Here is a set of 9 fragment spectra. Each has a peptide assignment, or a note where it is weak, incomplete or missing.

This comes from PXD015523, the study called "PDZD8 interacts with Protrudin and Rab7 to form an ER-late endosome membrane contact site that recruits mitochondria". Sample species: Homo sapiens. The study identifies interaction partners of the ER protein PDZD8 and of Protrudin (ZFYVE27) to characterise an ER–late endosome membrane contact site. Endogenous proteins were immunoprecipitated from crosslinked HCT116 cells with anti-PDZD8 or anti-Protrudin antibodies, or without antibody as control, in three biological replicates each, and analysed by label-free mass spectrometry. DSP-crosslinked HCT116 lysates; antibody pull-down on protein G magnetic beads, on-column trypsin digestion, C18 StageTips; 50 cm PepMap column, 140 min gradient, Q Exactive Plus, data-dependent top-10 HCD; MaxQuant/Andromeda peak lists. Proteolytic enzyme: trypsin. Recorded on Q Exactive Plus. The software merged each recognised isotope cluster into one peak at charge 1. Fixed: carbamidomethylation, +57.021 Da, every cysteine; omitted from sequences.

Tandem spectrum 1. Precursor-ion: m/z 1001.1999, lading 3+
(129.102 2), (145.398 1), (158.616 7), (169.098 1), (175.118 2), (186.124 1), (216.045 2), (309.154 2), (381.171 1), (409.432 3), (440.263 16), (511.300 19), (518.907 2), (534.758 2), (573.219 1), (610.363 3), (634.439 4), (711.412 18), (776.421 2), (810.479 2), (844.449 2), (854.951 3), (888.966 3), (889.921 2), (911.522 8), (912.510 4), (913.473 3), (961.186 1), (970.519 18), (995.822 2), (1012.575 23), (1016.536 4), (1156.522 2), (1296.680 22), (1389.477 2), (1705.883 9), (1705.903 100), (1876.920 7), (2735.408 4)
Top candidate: GSEGKPSLTLPASAPGPEEALTTVTVAPAPR, probability 0.90
Modified residues: none
Elemental formula: C131H217N35O45
Theoretical neutral mass: 3000.5768 Da
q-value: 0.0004
Organism: Homo sapiens
Ions assigned: y1 (175.118), y4 (440.263), y5 (511.300), y6 (610.363), y7 (711.412), y8 (810.479), y9 (911.522), y10 (1012.575), y15++ (776.421), y17 (1705.903), y18++ (888.966), y21++ (1016.536), b10 (970.519), b14 (1296.680), b20 (1876.920), y17-H2O++ (844.449), internal PA (169.098), internal GK (186.124)

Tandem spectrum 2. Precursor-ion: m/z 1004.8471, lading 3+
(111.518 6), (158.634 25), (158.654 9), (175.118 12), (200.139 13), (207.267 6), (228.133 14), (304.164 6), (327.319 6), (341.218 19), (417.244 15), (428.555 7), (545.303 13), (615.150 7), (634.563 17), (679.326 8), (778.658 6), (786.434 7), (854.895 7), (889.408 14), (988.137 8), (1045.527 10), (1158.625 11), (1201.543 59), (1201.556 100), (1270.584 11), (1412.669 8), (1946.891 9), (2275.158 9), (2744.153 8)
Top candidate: RSAGGQLNSSGPSASQLQQLQMQLQLER, probability 0.90
Modified residues: none
Elemental formula: C123H210N42O44S
Theoretical neutral mass: 3011.5207 Da
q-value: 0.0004
Organism: Homo sapiens
Ions assigned: y1 (175.118), y2 (304.164), y3 (417.244), y4 (545.303), y9 (1158.625), b15++ (679.326)

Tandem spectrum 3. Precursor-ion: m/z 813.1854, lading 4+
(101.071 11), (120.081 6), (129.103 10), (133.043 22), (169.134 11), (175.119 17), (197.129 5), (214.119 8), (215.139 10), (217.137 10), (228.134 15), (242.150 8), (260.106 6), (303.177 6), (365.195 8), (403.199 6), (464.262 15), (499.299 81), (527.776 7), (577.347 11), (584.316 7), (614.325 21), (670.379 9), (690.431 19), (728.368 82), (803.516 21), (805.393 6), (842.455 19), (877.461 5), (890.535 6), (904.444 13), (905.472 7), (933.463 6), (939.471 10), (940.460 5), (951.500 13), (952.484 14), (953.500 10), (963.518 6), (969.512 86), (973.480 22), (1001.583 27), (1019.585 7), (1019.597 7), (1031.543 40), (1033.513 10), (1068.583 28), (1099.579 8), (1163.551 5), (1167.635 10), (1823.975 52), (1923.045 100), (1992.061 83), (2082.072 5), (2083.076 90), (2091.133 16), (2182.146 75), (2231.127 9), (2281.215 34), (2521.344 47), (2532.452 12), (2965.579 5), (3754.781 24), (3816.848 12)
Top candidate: NIHVLLLSEPGASGHINAVCVVQLNDPVQR, probability 0.99
Modified residues: only the fixed ones
Elemental formula: C141H233N43O43S
Theoretical neutral mass: 3248.7088 Da
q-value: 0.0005
Organism: Homo sapiens
Ions assigned: y1 (175.119), y2 (303.177), y4 (499.299), y5 (614.325), y6 (728.368), y8 (969.512), y9 (1068.583), y21 (2231.127), b2 (228.134), b3 (365.195), b4 (464.262), b5 (577.347), b6 (690.431), b7 (803.516), b9 (1019.585), b18 (1823.975), b19 (1923.045), b20 (2083.076), b21 (2182.146), b22 (2281.215), y8-H2O (951.500), y8-NH3 (952.484), b9-H2O (1001.583), internal PV-CO (169.134), internal PV (197.129), internal QL (242.150), internal VC (260.106), immonium Q (101.071), immonium C(cam) (133.043)

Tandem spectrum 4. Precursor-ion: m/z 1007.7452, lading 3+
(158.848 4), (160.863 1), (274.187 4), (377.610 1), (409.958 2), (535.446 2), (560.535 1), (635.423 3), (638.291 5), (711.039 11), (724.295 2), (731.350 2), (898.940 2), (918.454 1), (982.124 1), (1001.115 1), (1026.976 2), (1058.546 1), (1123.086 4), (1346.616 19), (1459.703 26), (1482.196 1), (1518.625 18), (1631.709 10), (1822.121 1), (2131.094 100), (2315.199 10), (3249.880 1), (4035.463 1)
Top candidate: DLCCFAHNCSLRPGAQCAHGDCCVR, probability 0.60; or something unlisted, probability 0.40
Ions assigned: y2 (274.187), b13 (1631.709)

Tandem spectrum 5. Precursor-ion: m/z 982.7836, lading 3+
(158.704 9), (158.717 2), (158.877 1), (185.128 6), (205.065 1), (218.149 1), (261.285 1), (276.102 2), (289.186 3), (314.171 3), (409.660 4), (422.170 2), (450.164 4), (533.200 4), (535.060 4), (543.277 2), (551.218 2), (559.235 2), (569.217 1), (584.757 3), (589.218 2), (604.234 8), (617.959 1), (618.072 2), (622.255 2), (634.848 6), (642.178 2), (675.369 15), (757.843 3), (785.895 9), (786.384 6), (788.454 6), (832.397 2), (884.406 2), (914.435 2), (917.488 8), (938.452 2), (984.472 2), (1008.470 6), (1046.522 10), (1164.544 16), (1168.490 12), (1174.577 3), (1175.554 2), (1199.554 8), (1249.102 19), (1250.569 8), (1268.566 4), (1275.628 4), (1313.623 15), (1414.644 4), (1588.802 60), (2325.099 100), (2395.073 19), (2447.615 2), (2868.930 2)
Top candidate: SSM[Oxidation]GATAPEAQRETVFVCASCNQTLSK, probability 0.60; or something unlisted, probability 0.40
Ions assigned: y9 (1008.470), y10 (1168.490), y10++ (584.757), y12 (1414.644), y20 (2325.099), y22++ (1249.102), b5 (450.164), b6 (551.218), b7 (622.255), y7-H2O (832.397), y11-NH3 (1250.569), y23-H2O++ (1275.628), b6-H2O (533.200), b7-H2O (604.234), b15-H2O++ (757.843), a5 (422.170), internal M[Oxidation]G (205.065), internal M[Oxidation]GA (276.102)

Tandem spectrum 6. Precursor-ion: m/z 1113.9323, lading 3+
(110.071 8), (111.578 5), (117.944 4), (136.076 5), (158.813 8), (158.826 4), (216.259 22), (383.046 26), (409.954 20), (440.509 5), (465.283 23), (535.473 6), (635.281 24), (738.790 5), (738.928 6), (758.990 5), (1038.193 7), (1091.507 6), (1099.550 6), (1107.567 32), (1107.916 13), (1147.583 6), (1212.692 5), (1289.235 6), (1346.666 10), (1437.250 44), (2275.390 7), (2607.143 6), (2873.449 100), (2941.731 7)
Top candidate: QPKLSLLMTNLFPGM[Oxidation]SVEEVLSTQIAHLAR, probability 0.35; or QPKLSLLM[Oxidation]TNLFPGMSVEEVLSTQIAHLAR, probability 0.25; or something unlisted, probability 0.40
These differ only in where the modification sits.
Ions assigned for the leading candidate: y20++ (1107.567), y26 (2873.449), y26++ (1437.250), p-H2O+++ (1107.916), immonium H (110.071)

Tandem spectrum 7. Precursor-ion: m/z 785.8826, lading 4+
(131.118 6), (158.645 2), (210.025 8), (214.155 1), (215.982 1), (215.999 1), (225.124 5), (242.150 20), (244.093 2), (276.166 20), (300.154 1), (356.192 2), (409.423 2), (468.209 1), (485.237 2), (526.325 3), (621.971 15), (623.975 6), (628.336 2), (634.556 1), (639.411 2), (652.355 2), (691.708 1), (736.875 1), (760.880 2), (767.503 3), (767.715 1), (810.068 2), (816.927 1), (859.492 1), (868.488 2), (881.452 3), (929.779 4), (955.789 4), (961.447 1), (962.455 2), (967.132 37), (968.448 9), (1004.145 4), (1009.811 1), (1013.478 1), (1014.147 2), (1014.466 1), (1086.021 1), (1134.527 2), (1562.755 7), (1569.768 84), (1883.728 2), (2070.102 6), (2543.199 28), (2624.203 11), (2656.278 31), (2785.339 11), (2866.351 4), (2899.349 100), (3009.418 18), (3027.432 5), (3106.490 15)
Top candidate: LQNEIDQELEHNNSLVREEKETTDTR, probability 0.90
Modified residues: none
Elemental formula: C128H210N40O52
Theoretical neutral mass: 3139.5018 Da
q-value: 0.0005
Organism: Homo sapiens
Ions assigned: y2 (276.166), y18++ (1086.021), y20+++ (810.068), y21 (2543.199), y22 (2656.278), y23 (2785.339), y24 (2899.349), y24+++ (967.132), y25 (3027.432), y25+++ (1009.811), b2 (242.150), b3 (356.192), b4 (485.237), b24+++ (955.789), y8-H2O (961.447), y8-NH3 (962.455), y25-H2O (3009.418), b2-NH3 (225.124), b4-NH3 (468.209), a2 (214.155), internal NE (244.093)

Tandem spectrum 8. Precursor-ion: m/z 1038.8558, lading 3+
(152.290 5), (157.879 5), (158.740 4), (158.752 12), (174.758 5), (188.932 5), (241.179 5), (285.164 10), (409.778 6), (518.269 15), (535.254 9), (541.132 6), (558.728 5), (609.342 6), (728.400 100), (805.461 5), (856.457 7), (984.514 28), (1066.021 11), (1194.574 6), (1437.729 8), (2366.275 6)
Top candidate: RQPNISDQQVSALSYSDQIQQPLTNQR, probability 0.90
Modified residues: none
Elemental formula: C130H212N42O47
Theoretical neutral mass: 3113.5490 Da
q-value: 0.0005
Organism: Homo sapiens
Ions assigned: y4 (518.269), y6 (728.400), y7 (856.457), y8 (984.514), b2 (285.164), b5 (609.342), b13 (1437.729), b19++ (1066.021)

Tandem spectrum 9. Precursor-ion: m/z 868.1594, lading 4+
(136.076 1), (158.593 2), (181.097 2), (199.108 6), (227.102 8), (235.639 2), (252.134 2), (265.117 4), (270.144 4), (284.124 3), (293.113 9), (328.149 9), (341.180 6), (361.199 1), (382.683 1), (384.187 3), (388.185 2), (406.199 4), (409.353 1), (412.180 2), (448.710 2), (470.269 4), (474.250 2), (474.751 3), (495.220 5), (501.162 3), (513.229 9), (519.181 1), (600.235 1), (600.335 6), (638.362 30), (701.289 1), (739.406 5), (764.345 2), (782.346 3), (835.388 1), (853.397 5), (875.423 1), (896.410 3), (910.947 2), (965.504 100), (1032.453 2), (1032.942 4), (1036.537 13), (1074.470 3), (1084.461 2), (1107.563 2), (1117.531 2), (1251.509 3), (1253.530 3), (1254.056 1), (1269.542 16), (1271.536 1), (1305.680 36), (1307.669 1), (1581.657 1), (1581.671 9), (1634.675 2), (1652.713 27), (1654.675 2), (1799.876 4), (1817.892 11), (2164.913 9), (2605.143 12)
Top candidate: EYLYGGGRDEEPSGAAPEGGATPTAAPETPAPPTR, probability 0.90
Modified residues: none
Elemental formula: C149H225N41O55
Theoretical neutral mass: 3468.6070 Da
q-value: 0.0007
Organism: Homo sapiens
Ions assigned: y4 (470.269), y4++ (235.639), y6 (638.362), y7 (739.406), y9 (965.504), y10 (1036.537), y11 (1107.563), y13 (1305.680), y19 (1817.892), b2 (293.113), b3 (406.199), b8 (896.410), b8++ (448.710), b11 (1269.542), b15 (1581.671), b16 (1652.713), b21++ (1032.453), b22 (2164.913), y7-H2O++ (361.199), y9-H2O++ (474.250), y9-NH3++ (474.751), y19-H2O (1799.876), b3-H2O (388.185), b11-H2O (1251.509), b15-H2O++ (782.346), b22-NH3++ (1074.470), a2 (265.117), internal TP-H2O (181.097), internal TP (199.108), internal EP (227.102), internal ATP-H2O (252.134), internal ATP (270.144), internal PEG (284.124), internal PET (328.149), internal PTAA (341.180), internal PSGAA (384.187), internal PEGGA (412.180), internal PEGGAT (513.229), immonium Y (136.076)